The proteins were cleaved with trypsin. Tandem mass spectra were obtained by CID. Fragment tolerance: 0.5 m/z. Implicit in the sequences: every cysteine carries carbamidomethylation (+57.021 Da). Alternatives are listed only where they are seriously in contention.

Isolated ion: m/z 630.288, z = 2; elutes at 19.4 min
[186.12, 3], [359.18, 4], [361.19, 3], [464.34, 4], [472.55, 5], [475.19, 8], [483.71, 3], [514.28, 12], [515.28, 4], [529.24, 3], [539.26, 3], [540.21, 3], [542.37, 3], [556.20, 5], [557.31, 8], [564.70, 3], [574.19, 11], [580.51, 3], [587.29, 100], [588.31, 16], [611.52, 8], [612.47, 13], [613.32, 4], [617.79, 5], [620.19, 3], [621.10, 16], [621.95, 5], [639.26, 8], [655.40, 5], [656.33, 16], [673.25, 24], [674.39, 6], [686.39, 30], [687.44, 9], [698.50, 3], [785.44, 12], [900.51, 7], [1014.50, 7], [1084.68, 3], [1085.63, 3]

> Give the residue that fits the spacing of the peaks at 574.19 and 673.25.
The gap amounts to 99.06; the matching residue is valine (V) at residue mass 99.07.

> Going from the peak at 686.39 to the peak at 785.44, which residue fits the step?
A gap of 99.05 fits valine (V), residue mass 99.07.

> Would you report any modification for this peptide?
No.

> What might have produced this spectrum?
1. MNNDVVPEGER [0.99]

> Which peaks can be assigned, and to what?
361.19 (y3), 475.19 (b4), 556.20 (b5-H2O), 557.31 (b5-NH3), 564.70 (y10 2+), 574.19 (b5), 587.29 (y5), 588.31 (y5 isotope), 621.10 (precursor-H2O 2+), 655.40 (b6-H2O), 656.33 (b6-NH3), 673.25 (b6), 674.39 (b6 isotope), 686.39 (y6), 687.44 (y6 isotope), 785.44 (y7), 900.51 (y8), 1014.50 (y9)

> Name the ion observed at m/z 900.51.
Ion y8 is the peak at m/z 900.51: the last 8 residues (DVVPEGER), charge 1+.

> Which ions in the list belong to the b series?
b4, b5 and b6.

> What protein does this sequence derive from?
3-isopropylmalate dehydratase large subunit (leuC, P80858), residues 413 to 423.

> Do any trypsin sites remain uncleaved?
No, none.